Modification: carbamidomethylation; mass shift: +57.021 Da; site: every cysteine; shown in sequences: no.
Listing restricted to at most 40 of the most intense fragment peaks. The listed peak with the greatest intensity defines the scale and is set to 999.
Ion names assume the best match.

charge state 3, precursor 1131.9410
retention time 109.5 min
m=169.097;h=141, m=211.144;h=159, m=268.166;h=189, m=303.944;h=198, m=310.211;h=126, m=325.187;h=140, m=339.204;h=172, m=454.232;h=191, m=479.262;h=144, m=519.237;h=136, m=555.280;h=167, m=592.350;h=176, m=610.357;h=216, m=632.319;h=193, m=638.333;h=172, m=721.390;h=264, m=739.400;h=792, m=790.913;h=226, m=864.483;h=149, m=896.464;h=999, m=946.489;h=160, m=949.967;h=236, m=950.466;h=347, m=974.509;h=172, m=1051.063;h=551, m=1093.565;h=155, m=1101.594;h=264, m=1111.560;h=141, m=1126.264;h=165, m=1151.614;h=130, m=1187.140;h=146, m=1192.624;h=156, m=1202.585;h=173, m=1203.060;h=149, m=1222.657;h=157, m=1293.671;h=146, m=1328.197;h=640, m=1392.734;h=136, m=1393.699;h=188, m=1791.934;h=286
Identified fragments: 519.237 is y4, 632.319 is y5, 974.509 is y9, 1111.560 is y10, 790.913 is y15^2, 1791.934 is y17, 896.464 is y17^2, 1051.063 is y20^2, 1101.594 is y21^2, 1328.197 is y26^2, 1392.734 is y27^2, 169.097 is b2, 268.166 is b3, 339.204 is b4, 610.357 is b7, 739.400 is b8, 1093.565 is b12, 1192.624 is b13, 1293.671 is b14, 479.262 is b6-H2O, 592.350 is b7-H2O, 721.390 is b8-H2O, 1126.264 is precursor-NH3^3, 211.144 is internal PI, 310.211 is internal PIV, 325.187 is internal PVAG, 454.232 is internal PDAAV, 555.280 is internal PDAAVT
Ranked matches:
1. APVAGTLEPDAAVTPIVPNPASLTHSLAAICSPR, 0.90
Calculated mass: 3392.7762 Da
Precursor mass error: +7.3 ppm
Protein: Refilin-B (Rflnb, Q5SVD0)

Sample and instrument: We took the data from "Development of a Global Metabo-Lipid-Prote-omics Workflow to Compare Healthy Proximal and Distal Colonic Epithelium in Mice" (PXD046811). Sample from Mus musculus. Conditions of this sample: genotype: wild type; health: healthy. Digested with trypsin. Note that the data were acquired on Q Exactive HF-X with HCD fragmentation.